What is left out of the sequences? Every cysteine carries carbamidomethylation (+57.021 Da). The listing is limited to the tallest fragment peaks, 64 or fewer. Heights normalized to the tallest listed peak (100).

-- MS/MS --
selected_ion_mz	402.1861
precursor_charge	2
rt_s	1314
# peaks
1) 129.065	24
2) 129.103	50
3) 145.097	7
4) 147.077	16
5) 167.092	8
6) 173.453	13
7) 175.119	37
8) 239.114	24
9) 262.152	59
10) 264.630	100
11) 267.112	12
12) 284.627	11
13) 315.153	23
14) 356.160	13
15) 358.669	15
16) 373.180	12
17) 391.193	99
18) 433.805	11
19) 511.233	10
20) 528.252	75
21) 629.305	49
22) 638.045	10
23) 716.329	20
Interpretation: SSTHESR
Certainty: 0.99
PTMs: none
Formula: C30H50N12O14
Theoretical neutral mass: 802.3569 Da
Precursor mass error: +0.9 ppm
Intensity explained: 76%
Source protein: Uncharacterized protein NKAPD1 (NKAPD1, Q6ZUT1)
Protein positions: 142-148
Neutral mass: 802.358 Da
Order taken from the database: none
Annotation: 147.077 is a2, 175.119 is y1, 239.114 is internal-TH, 262.152 is y2, 264.630 is y4(2+), 315.153 is y5(2+), 358.669 is y6(2+), 373.180 is y3-H2O, 391.193 is y3, 528.252 is y4, 629.305 is y5, 716.329 is y6

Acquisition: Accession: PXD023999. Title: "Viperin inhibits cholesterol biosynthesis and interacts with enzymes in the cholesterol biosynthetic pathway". The sample analysed here came from Homo sapiens. Experimental condition: strain: HEK293T; material: cells; genotype: 3x-FLAG-viperin overexpression; treatment: anti-FLAG pull-down; extract: anti-FLAG immunoprecipitation. Proteolysis: trypsin. Note that the data were acquired on Orbitrap Fusion with HCD fragmentation.